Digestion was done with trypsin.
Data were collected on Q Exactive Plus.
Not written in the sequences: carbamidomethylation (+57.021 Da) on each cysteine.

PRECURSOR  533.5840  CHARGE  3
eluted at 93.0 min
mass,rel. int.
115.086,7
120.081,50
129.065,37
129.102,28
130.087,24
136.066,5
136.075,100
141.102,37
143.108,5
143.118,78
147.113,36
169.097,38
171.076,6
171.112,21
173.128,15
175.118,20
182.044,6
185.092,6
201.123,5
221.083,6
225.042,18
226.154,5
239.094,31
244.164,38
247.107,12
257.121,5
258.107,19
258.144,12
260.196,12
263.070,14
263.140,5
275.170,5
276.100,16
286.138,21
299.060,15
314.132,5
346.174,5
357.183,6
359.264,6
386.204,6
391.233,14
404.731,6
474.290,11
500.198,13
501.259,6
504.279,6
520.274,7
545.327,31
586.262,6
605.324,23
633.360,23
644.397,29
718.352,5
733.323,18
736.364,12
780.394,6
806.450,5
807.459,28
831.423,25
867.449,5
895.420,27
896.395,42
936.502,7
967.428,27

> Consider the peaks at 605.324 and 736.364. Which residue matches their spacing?
A difference of 131.040 is observed; it matches methionine (M), residue mass 131.040.

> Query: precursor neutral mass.
1597.730 Da, the result of (m/z minus 1.00728) times 3.

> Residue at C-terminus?
K, that is, lysine.

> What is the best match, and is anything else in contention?
DPTDALSYMTTQQK (almost certain)

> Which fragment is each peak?
y1 147.113; y2 275.170; y4 504.279; y5 605.324; y6 736.364; b3 314.132; b5 500.198; y1-H2O 129.102; y1-NH3 130.087; y2-NH3 258.144; y3-NH3 386.204; y6-H2O 718.352; a2 185.092; a3 286.138; imm Y 136.075

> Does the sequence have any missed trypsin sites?
No, none.

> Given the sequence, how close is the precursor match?
Taking 533.5837 as the calculated m/z, the error equals +0.5 ppm.